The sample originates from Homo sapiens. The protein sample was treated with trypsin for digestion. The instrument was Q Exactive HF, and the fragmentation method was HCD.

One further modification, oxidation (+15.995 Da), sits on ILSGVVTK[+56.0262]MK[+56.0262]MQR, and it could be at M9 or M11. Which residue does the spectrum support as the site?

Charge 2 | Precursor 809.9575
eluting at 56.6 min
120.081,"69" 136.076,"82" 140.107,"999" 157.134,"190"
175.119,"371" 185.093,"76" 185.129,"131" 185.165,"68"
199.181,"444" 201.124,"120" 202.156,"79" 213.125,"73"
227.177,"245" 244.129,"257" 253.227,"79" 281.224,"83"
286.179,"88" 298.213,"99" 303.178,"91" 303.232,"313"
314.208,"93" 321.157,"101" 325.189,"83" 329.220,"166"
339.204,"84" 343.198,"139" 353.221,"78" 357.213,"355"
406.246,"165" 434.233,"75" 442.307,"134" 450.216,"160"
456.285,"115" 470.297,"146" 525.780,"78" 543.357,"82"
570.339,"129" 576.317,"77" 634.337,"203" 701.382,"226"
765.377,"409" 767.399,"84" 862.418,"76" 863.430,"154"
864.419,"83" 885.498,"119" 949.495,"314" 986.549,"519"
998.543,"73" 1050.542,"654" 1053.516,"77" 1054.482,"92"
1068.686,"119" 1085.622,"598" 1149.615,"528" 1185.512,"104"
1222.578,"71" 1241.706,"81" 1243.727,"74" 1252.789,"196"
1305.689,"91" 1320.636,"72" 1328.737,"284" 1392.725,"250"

Modification at M11 explains y3+ at 450.216 and y4+ at 634.337; modification at M9 does not. M11 is the modified position, so the peptide reads ILSGVVTK[+56.0262]MK[+56.0262]M[+15.9949]QR.

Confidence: 0.90
Fragment assignments: 175.119 y1+, 199.181 a2+, 227.177 b2+, 244.129 SGV internal, 303.178 y2+, 314.208 b3+, 343.198 SGVV internal, 353.221 b4-H2O+, 357.213 LSGV internal, 450.216 y3+, 470.297 b5+, 525.780 y7++, 570.339 y4-CH4SO+, 634.337 y4+, 701.382 y5-CH4SO+, 765.377 y5+, 885.498 y6-CH4SO+, 949.495 y6+, 986.549 y7-CH4SO+, 1050.542 y7+, 1085.622 y8-CH4SO+, 1149.615 y8+, 1241.706 y10-CH4SO+, 1305.689 y10+, 1328.737 y11-CH4SO+, 1392.725 y11+